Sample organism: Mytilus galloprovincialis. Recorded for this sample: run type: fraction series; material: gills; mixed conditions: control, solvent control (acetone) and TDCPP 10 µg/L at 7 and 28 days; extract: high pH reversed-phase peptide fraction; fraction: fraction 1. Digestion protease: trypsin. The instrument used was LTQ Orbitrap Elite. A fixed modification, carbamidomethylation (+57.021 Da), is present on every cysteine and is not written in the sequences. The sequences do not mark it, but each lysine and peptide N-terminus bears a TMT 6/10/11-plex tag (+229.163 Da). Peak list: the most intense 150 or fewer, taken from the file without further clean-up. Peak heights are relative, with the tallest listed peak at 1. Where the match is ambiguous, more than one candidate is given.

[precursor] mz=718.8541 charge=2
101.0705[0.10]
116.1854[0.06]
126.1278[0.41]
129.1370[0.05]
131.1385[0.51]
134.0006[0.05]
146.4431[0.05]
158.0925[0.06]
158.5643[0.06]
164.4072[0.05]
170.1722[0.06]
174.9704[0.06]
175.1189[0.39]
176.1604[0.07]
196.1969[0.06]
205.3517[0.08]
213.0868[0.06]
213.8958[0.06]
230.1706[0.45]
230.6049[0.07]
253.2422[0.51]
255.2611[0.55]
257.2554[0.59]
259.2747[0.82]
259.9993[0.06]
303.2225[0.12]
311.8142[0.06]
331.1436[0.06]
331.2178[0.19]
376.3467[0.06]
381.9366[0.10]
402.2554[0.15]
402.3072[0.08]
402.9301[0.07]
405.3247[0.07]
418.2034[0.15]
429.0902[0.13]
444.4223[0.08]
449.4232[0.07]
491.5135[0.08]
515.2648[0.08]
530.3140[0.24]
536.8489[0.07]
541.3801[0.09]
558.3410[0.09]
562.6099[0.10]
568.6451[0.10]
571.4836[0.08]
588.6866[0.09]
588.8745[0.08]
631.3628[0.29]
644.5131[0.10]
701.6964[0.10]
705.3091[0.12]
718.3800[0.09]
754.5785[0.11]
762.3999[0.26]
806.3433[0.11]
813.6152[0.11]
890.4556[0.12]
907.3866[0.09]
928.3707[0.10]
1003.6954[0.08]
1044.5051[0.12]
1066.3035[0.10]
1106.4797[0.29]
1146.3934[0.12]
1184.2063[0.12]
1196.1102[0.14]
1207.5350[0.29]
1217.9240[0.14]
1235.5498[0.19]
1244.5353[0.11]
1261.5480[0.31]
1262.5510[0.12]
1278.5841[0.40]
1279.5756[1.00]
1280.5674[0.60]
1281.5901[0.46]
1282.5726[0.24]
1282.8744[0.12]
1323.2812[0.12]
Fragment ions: y1 +R (175.1189); y4 +AGD (418.2034); y7 +MQE (806.3433); y8 +T (907.3866); y10 +AQ (1106.4797); b1 +T (331.2178); b2 +A (402.2554); b3 +Q (530.3140); b4 +T (631.3628); b5 +M (762.3999); b6 +Q (890.4556); y1-NH3 (158.0925); a1 (303.2225); Q immonium (101.0705); tag ion (230.1706); reporter ion (126.1278); reporter ion (129.1370); reporter ion (131.1385)
Putative peptide: TAQTMQEAGDR
Reliability: confident
PTMs: only the fixed ones
Precursor mass error: +0.6 ppm
Explained intensity: 28%
Bond coverage: 8 of 10
Species: Mytilus galloprovincialis